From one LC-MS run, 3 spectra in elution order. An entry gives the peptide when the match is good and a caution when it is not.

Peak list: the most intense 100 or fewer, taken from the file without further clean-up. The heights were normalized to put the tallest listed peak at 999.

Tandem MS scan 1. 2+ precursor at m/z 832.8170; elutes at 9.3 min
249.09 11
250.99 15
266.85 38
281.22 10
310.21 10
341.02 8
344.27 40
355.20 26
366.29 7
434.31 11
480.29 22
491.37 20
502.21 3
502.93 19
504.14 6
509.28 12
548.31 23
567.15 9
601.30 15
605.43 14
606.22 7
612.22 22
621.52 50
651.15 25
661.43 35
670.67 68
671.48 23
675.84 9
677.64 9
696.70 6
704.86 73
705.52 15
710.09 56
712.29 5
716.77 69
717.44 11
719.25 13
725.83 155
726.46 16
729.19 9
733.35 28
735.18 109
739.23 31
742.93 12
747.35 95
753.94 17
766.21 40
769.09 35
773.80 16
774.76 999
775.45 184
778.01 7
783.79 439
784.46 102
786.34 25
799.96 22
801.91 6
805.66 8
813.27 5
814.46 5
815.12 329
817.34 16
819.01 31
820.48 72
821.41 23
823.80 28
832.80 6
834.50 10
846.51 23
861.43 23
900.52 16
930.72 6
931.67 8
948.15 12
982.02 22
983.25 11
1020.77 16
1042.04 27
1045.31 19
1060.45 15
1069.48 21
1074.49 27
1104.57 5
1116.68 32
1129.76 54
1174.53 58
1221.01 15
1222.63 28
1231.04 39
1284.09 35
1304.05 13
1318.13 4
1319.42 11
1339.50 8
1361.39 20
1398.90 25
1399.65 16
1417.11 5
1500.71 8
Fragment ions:
a4	355.20
y5	491.37
y6	548.31
y14-98(2+)	704.86
y8	733.35
b7-98	747.35
precursor-98(2+)	783.79
y9	820.48
y9 iso1	821.41
precursor-18(2+)	823.80
b14-98	1319.42
Top candidate: ASSHS[Phospho]S[Phospho]QSQGGGSVTK
Match probability: 45%
Could also be: ASS[Phospho]HS[Phospho]SQSQGGGSVTK 25%; ASS[Phospho]HSS[Phospho]QSQGGGSVTK 20%
The peaks do not settle the modification site.

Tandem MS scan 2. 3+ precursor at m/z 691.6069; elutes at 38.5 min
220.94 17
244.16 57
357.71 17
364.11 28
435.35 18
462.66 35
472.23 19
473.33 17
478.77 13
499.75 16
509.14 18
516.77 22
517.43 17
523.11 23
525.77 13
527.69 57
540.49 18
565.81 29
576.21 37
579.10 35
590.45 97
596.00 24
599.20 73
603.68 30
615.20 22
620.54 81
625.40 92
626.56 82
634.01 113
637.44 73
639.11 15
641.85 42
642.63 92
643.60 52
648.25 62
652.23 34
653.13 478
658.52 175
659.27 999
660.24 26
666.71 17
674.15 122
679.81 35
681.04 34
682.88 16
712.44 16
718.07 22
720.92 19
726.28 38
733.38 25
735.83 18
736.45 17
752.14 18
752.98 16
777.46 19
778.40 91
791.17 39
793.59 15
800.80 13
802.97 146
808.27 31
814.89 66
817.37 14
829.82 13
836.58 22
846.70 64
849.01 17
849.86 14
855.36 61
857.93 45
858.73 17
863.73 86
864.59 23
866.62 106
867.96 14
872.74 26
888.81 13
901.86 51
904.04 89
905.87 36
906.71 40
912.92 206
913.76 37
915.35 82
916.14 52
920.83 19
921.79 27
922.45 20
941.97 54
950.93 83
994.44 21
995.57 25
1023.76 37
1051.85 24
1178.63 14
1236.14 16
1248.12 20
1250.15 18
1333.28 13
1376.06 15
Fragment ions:
y2	244.16
b8-98(2+)	462.66
b11-98(2+)	599.20
y5	615.20
y11-98(2+) or y16-98(3+)	625.40
b11(2+)	648.25
precursor-98(3+)	659.27
y11(2+)	674.15
b6	726.28
y6	778.40
y13(2+)	802.97
b15-98(2+)	866.62
y15-98(2+)	901.86
b15(2+) or b16-98(2+)	915.35
y15(2+)	950.93
y8	994.44
Top candidate: TAS[Phospho]ETRS[Phospho]EGSEYEEIPK
Match probability: 85%
Could also be: TASET[Phospho]RS[Phospho]EGSEYEEIPK 5%
The peaks do not settle the modification site.

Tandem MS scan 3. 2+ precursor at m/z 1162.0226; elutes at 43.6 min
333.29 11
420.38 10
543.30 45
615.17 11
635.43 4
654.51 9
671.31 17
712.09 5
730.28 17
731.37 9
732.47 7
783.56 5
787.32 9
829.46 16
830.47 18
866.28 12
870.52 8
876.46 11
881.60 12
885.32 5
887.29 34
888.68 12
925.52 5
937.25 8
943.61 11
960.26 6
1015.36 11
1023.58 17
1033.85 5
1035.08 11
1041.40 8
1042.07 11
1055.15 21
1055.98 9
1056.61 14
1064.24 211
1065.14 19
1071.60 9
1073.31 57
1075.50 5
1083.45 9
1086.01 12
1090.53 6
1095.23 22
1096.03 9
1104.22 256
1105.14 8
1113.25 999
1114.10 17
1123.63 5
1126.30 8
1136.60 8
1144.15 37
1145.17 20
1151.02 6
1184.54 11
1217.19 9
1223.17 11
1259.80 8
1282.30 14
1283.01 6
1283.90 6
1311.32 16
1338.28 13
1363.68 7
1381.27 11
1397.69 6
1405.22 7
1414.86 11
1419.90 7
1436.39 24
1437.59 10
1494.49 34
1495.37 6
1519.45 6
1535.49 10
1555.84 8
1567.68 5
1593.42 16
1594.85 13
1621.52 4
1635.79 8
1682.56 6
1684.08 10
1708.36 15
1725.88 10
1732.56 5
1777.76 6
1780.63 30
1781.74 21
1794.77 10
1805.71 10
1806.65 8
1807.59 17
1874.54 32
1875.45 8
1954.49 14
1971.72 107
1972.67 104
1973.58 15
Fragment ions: -
Top candidate: no reliable match

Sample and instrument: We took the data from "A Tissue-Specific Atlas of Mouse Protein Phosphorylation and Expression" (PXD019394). The analysed material came from Mus musculus. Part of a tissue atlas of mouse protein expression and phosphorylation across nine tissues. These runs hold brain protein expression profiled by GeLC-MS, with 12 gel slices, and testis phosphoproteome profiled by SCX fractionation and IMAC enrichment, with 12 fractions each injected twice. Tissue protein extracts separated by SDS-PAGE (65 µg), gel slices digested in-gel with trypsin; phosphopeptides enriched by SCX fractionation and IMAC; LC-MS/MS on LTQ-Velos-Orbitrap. Recorded for this sample: run type: fraction series; material: testis; extract: phosphopeptides, SCX-IMAC enrichment; fraction: 5. Enzyme used for proteolysis: trypsin. The spectra were recorded with CID fragmentation. Fragment masses are of low resolution, good to about 0.5 m/z.